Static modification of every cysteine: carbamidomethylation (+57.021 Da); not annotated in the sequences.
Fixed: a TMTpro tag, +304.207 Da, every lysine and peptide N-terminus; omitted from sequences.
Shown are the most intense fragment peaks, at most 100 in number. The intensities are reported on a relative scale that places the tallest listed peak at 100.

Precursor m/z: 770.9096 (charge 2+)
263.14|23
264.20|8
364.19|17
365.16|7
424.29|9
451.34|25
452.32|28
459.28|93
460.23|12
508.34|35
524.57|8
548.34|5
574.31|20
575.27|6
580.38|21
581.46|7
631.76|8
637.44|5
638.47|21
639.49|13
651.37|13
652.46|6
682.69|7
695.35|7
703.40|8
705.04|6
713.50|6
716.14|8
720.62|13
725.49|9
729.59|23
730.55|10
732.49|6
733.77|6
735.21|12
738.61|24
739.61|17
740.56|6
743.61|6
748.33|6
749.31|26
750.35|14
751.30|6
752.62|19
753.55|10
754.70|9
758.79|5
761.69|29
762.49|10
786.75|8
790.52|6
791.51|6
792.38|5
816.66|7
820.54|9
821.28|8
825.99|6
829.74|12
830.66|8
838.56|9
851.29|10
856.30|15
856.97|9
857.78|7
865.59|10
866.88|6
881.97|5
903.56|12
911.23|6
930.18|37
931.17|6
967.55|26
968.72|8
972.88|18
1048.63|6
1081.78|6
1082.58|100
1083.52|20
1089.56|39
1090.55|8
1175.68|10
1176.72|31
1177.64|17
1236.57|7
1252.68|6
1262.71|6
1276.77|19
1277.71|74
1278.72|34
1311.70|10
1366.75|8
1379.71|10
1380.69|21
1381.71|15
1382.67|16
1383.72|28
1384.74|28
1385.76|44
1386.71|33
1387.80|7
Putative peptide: FWSLEDGLNR (0.99)
PTMs: only the fixed ones
Calculated mass: 1539.8006 Da
Precursor error: +2.6 ppm
Matched intensity: 29%
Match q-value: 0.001
Protein: Tudor-interacting repair regulator protein (NUDT16L1, Q9BRJ7)
Residues: 71-80
Organism: Homo sapiens
Neutral mass: 1539.805 Da
Annotation:
459.28  y(4)
574.31  y(5)
703.40  y(6)
903.56  y(8)
1089.56  y(9)
452.32  b(1)
638.47  b(2)
725.49  b(3)
838.56  b(4)
967.55  b(5)
1082.58  b(6)
1252.68  b(8)
1366.75  b(9)
820.54  b(4)-18
424.29  a(1)
460.23  y(4) M+1
575.27  y(5) M+1
968.72  b(5) M+1
1083.52  b(6) M+1
1090.55  y(9) M+1

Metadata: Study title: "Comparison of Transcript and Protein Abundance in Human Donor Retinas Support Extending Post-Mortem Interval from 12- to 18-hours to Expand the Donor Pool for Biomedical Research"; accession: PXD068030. Species sampled: Homo sapiens. The study tested whether extending the post-mortem interval from 12 to 18 hours changes transcript and protein abundance in human donor retinas. Paired eyes from 7 donors were used: the right eye retina was preserved at 12 hours and the left eye at 18 hours. Proteins were measured by TMTpro 16-plex quantitative proteomics, with all samples in one multiplex split into high-pH fractions. Sample conditions: material: retina (macular punch inferior to fovea); mixed in multiplex: post-mortem interval 12 h and 18 h, 7 donors; fraction: high pH fraction 30% acetonitrile. Proteins were subjected to digestion with trypsin. These are CID spectra acquired on Orbitrap Eclipse. Fragment m/z values are accurate only to about 0.5.